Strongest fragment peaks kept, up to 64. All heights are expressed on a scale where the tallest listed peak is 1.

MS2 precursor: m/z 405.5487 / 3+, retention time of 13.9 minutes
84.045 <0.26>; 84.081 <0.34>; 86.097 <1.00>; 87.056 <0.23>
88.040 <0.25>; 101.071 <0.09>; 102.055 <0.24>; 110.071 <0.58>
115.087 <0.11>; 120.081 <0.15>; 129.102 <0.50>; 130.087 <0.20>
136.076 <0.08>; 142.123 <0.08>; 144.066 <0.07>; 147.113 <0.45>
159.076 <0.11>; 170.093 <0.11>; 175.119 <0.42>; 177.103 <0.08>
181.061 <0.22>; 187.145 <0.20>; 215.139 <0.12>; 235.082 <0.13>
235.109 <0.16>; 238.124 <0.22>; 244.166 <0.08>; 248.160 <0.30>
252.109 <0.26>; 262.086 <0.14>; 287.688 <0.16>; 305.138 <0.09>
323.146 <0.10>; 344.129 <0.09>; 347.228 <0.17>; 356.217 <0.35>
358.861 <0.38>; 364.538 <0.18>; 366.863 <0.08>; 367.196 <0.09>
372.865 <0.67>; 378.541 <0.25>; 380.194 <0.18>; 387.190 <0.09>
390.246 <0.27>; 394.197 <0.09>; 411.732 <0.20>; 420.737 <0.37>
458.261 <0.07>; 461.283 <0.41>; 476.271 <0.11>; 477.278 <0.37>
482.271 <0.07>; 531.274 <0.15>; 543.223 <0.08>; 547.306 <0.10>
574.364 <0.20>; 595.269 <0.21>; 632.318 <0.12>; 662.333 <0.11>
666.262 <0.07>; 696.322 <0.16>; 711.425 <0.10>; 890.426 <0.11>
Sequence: NM[+15.9949]LEHLASKR [confident]
Formula: C50H87N17O16S
Calculated monoisotopic mass: 1213.6237 Da
Precursor error: +0.4 ppm
Share of listed intensity explained: 43%
Backbone bonds with an ion: 7 of 9
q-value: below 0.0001
Protein match: Neutral alpha-glucosidase AB (GANAB, F1N6Y1)
Species: Bos taurus
Observed mass: 1213.624 Da
Order not shown by the fragments: N1-M2, S8-K9
Peak labels: 86.097 immonium L/I, 110.071 immonium H, 175.119 y1, 461.283 y4, 420.737 y7++, 477.278 y8++, 356.217 y6++, 84.081 immonium K-NH3, 390.246 y3, 84.045 immonium E-H2O, 102.055 immonium E, 87.056 a1, 411.732 y7-H2O++, 574.364 y5, 380.194 internal-LEH, 287.688 y5++, 262.086 b2, 711.425 y6

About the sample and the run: The biological material was derived from Bos taurus. The sample: strain: German Holstein; material: kidney cortex and medulla; medium: total mixed ration, 15% crude protein. enzyme=trypsin. Measured on Q Exactive HF.